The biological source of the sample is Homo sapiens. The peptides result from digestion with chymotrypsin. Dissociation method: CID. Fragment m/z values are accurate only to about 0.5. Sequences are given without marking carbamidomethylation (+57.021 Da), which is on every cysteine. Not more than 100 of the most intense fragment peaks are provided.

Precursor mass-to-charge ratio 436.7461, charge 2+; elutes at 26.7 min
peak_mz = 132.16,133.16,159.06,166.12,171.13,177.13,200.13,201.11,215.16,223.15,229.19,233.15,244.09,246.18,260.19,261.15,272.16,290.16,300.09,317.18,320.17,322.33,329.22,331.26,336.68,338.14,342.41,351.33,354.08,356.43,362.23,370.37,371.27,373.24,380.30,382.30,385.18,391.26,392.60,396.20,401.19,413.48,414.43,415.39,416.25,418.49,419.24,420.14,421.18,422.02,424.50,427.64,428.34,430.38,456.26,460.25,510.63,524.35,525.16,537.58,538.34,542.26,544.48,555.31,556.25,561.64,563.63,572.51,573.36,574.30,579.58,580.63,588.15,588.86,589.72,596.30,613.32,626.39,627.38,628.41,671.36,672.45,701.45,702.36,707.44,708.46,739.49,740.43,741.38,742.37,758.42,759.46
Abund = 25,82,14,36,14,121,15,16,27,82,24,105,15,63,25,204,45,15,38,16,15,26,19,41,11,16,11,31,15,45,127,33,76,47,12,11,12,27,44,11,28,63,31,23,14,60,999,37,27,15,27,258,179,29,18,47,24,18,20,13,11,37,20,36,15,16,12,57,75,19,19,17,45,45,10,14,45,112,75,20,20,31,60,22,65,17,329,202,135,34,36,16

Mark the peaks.
132.16: y1
260.19: y2
272.16: a3
300.09: b3
331.26: y3
362.23: b7-H2O(2+)
427.64: precursor-H2O(2+)
460.25: y4
525.16: b5-NH3
542.26: b5
573.36: y5
574.30: y5 isotope
613.32: b6
701.45: y6
702.36: y6 isotope

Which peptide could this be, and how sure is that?
GNQLEAKL
Posterior probability: 0.99

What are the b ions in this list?
b3, b5 and b6.

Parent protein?
Phosphatidylcholine-sterol acyltransferase (LCAT, P04180), residues 57 to 64; the same sequence is also encoded elsewhere (other genes: 1).

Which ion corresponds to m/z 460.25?
m/z 460.25: y4, the last 4 residues (EAKL), charge 1+.